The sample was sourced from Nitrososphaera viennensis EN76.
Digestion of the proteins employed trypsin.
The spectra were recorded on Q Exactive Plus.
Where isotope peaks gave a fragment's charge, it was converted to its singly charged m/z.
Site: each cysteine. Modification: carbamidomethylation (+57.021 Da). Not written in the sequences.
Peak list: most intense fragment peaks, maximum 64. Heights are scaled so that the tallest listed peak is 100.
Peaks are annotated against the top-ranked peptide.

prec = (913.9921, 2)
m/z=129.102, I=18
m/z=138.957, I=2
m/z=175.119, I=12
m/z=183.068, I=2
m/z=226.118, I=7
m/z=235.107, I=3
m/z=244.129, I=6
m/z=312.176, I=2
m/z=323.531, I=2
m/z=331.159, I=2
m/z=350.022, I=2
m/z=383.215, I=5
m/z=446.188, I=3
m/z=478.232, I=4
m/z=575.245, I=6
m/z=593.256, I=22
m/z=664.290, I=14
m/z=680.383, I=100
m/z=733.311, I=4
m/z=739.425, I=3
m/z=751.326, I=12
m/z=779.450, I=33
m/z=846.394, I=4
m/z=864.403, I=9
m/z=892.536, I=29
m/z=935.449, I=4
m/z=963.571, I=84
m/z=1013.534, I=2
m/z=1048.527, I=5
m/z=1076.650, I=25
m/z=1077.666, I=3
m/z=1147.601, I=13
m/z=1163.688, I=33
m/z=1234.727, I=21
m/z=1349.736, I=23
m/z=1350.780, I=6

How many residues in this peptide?
The peptide has 17 residues.

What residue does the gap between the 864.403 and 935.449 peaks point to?
The spacing comes out at 71.046. That corresponds to alanine (A), residue mass 71.037.

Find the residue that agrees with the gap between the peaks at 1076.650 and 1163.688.
It works out to 87.038, which fits serine (S) (residue mass 87.032).

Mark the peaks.
- 175.12: y1
- 312.18: y2
- 383.22: y3
- 680.38: y6
- 779.45: y7
- 892.54: y8
- 963.57: y9
- 1076.65: y10
- 1163.69: y11
- 1234.73: y12
- 1349.74: y13
- 739.43: y14++
- 235.11: b2
- 478.23: b4
- 593.26: b5
- 664.29: b6
- 751.33: b7
- 864.40: b8
- 935.45: b9
- 1048.53: b10
- 1147.60: b11
- 575.25: b5-H2O
- 733.31: b7-H2O
- 846.39: b8-H2O
- 244.13: internal-DK
- 331.16: internal-SDK
- 446.19: internal-SDKD

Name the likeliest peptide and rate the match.
FSDKDASIALVPTVAHR (high)

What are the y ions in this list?
y1, y2, y3, y6, y7, y8, y9, y10, y11, y12, y13 and y14.

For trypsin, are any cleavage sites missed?
1 left uncut: after K4.

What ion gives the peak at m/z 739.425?
m/z 739.425: y14++, the last 14 residues (KDASIALVPTVAHR), charge 2+.